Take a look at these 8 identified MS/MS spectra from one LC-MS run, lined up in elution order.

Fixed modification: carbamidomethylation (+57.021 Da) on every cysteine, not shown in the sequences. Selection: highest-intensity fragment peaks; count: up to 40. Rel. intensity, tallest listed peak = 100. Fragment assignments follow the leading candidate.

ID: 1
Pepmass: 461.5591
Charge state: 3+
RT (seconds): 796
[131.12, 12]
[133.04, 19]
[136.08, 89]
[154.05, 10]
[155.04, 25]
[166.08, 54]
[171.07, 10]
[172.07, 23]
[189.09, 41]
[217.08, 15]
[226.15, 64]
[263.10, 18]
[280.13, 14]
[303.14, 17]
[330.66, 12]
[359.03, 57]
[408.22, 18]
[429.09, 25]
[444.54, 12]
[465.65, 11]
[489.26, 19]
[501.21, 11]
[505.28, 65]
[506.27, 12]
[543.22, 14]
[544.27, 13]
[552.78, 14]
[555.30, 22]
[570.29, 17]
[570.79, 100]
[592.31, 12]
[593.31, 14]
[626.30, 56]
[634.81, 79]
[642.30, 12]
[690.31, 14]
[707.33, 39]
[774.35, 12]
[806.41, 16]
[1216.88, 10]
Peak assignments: 166.08: y1 | 280.13: y2 | 408.22: y3 | 505.28: y4 | 592.31: y5 | 707.33: y6 | 806.41: y7 | 634.81: y11(2+) | 172.07: b2 | 263.10: y2-NH3 | 690.31: y6-NH3 | 626.30: y11-NH3(2+) | 155.04: b2-NH3 | 774.35: b7-NH3 | 226.15: int. PK | 136.08: imm(Y)
First choice: NGNYKVDSPKNF [confident]

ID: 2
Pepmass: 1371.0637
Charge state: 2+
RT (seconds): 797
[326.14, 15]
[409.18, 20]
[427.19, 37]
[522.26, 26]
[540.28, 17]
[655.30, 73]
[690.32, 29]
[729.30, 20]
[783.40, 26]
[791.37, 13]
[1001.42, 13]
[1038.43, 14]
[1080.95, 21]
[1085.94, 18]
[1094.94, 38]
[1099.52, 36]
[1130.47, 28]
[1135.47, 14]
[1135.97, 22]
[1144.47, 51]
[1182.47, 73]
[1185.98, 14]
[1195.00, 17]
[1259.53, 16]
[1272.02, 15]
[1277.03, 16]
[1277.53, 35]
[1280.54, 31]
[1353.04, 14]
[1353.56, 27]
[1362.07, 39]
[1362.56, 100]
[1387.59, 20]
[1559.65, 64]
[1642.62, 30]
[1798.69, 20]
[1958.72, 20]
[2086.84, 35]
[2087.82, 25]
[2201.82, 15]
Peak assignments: 690.32: y6 | 791.37: y7 | 1038.43: y9 | 1182.47: y11 | 1642.62: y15 | 1798.69: y17 | 1958.72: y18 | 2086.84: y19 | 1277.03: y23(2+) | 326.14: b3 | 427.19: b4 | 540.28: b5 | 655.30: b6 | 783.40: b7 | 1099.52: b10 | 1259.53: b11 | 1387.59: b12 | 1559.65: b14 | 1094.94: b20(2+) | 1144.47: b21(2+) | 1195.00: b22(2+) | 1280.54: b24(2+) | 409.18: b4-H2O | 522.26: b5-H2O | 1085.94: b20-H2O(2+) | 1135.47: b21-H2O(2+) | 1135.97: b21-NH3(2+) | 1185.98: b22-H2O(2+) | 1272.02: b24-NH3(2+) | 1362.07: precursor-H2O(2+) | 1362.56: precursor-NH3(2+) | 1277.53: y23(2+) iso1
First choice: STHTLDKCGVCQGDGSSCTHVTGNY [confident]

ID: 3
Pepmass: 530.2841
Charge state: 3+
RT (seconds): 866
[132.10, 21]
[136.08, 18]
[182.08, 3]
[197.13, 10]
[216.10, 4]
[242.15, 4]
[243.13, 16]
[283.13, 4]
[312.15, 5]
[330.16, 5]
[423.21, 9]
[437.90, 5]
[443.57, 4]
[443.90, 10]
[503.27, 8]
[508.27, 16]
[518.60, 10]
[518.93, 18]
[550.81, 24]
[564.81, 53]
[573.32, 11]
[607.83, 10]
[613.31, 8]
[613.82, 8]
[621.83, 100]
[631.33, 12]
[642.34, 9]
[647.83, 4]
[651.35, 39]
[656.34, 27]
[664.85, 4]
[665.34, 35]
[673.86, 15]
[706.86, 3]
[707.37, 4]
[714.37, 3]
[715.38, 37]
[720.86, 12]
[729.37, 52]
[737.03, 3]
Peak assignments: 132.10: y1 | 423.21: b7(2+) | 508.27: b9(2+) | 564.81: b10(2+) | 621.83: b11(2+) | 665.34: b12(2+) | 729.37: b13(2+) | 242.15: y2-H2O | 243.13: y2-NH3 | 330.16: y3-NH3 | 613.31: b11-NH3(2+) | 656.34: b12-H2O(2+) | 720.86: b13-NH3(2+) | 216.10: int. SQ | 613.82: b11-NH3(2+) iso1
First choice: RQTSSERLGLNSQL [confident]

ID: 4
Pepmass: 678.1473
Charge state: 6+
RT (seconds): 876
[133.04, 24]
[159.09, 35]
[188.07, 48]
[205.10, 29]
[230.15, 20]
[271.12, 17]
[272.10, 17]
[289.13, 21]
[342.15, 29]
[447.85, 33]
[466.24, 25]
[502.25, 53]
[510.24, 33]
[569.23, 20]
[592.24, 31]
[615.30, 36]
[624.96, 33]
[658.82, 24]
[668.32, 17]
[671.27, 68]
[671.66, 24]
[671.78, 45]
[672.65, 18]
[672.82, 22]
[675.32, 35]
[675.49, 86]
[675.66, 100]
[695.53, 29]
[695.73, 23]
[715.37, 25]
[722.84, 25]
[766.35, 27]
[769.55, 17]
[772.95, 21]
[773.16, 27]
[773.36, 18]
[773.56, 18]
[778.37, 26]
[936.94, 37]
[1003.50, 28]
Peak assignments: 205.10: y1 | 342.15: y2 | 510.24: y4 | 671.27: y11(2+) | 447.85: y11(3+) | 936.94: y16(2+) | 624.96: y16(3+) | 289.13: b2 | 592.24: b5 | 1003.50: b9 | 502.25: b9(2+) | 615.30: b11(2+) | 658.82: b12(2+) | 722.84: b13(2+) | 271.12: b2-H2O | 272.10: b2-NH3 | 133.04: a1 | 230.15: int. KT | 159.09: imm(W)
First choice: CKTSDGRVVPESQCQTETKPLAIHPCGDKNCPAHW [probable]

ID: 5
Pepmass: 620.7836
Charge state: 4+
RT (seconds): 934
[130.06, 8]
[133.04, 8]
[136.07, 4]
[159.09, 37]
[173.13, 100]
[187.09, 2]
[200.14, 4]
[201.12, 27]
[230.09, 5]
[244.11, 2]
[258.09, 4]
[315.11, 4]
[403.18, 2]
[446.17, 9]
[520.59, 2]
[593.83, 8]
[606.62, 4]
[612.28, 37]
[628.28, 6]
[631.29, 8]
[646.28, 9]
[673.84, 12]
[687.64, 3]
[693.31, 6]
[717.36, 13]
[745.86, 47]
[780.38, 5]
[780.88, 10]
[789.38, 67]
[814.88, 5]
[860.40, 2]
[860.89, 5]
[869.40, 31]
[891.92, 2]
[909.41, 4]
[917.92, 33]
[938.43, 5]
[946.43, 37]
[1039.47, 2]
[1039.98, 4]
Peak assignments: 593.83: y10(2+) | 673.84: y11(2+) | 717.36: y12(2+) | 745.86: y13(2+) | 789.38: y14(2+) | 869.40: y15(2+) | 917.92: y16(2+) | 612.28: y16(3+) | 946.43: y17(2+) | 631.29: y17(3+) | 1039.47: y18(2+) | 693.31: y18(3+) | 201.12: b2 | 403.18: b4 | 646.28: b6 | 780.38: y14-H2O(2+) | 860.40: y15-H2O(2+) | 860.89: y15-NH3(2+) | 909.41: y16-NH3(2+) | 173.13: a2 | 230.09: int. PC-CO | 244.11: int. WG | 258.09: int. PC | 315.11: int. GPC | 446.17: int. SDWG | 133.04: imm(C(cam)) | 136.07: imm(Y) | 159.09: imm(W) | 1039.98: y18(2+) iso1
First choice: TVSDWGPCSGSCGQGRTIRHVY [probable]

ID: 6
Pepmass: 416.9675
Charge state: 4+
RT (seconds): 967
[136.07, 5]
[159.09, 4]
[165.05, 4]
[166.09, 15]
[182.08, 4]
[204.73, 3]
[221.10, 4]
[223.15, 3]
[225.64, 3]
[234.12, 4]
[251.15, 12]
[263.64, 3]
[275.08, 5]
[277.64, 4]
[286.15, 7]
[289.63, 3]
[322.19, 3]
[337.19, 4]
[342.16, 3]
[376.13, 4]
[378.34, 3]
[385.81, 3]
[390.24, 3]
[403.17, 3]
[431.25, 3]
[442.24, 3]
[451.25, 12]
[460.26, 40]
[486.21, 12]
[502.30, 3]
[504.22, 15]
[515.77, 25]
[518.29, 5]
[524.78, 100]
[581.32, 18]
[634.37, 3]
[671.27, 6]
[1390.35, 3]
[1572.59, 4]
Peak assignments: 166.09: y1 | 634.37: y5 | 460.26: y7(2+) | 524.78: y8(2+) | 581.32: y9(2+) | 403.17: b4 | 504.22: b5 | 451.25: y7-H2O(2+) | 515.77: y8-H2O(2+) | 486.21: b5-H2O | 275.08: int. CGG | 376.13: int. CGGT
First choice: KCGGTLEERAQRLF [probable]

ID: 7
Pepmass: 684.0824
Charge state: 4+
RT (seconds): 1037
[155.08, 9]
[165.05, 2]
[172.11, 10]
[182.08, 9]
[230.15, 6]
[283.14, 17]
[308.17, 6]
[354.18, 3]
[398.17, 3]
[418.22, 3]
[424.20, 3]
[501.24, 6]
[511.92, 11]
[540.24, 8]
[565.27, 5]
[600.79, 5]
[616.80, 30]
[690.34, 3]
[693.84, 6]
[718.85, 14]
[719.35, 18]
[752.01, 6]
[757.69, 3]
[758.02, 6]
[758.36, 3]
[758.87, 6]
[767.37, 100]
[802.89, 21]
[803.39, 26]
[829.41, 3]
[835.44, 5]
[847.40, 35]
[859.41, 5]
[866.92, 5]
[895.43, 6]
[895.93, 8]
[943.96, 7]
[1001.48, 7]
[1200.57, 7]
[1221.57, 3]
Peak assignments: 835.44: y6 | 418.22: y6(2+) | 616.80: y11(2+) | 690.34: y12(2+) | 718.85: y13(2+) | 767.37: y14(2+) | 511.92: y14(3+) | 802.89: y15(2+) | 866.92: y16(2+) | 895.43: y17(2+) | 943.96: y18(2+) | 308.17: b3 | 719.35: b7 | 847.40: b8 | 424.20: b8(2+) | 1001.48: b10 | 501.24: b10(2+) | 565.27: b11(2+) | 1200.57: b12 | 600.79: b12(2+) | 758.36: y14-H2O(2+) | 758.87: y14-NH3(2+) | 155.08: int. PG | 283.14: int. PQG | 354.18: int. PGQA | 398.17: int. PGGAD | 540.24: int. PQGEQ | 803.39: y15(2+) iso1 | 895.93: y17(2+) iso1
First choice: IGHPQGEQPGQAPGFPGGADDRIREF [probable]

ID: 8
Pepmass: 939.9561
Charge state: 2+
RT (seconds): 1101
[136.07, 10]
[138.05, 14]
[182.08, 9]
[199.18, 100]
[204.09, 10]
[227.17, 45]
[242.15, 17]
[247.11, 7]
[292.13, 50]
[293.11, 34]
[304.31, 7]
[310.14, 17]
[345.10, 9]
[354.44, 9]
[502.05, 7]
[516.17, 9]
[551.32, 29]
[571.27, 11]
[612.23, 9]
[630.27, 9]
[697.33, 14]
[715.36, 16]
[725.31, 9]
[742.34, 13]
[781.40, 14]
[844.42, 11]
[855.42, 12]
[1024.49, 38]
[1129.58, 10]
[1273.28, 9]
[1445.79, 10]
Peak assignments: 182.08: y1 | 310.14: y2 | 551.32: y4 | 781.40: y6 | 1024.49: y8 | 227.17: b2 | 571.27: b5 | 742.34: b7 | 855.42: b8 | 292.13: y2-H2O | 293.11: y2-NH3 | 725.31: b7-NH3 | 199.18: a2 | 242.15: int. LQ | 345.10: int. DND | 136.07: imm(Y)
First choice: LIDNDGNIENTEKLQY [confident]

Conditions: Taxon: Mus musculus. The study maps glycan modifications on the thrombospondin type 1 repeats of ADAMTSL2, including O-fucosylation, glucose-fucose elongation, C-mannosylation and N-glycosylation. Recombinant mouse ADAMTSL2 (wild type or the geleophysic dysplasia mutant S641L) was expressed in HEK293T cells, purified and digested with trypsin or chymotrypsin for glycopeptide mass spectrometry. Sample details: strain: HEK293T (expression host); material: purified recombinant ADAMTSL2-Myc-6xHis protein. Protein cleavage by chymotrypsin. Acquisition: HCD on Q Exactive.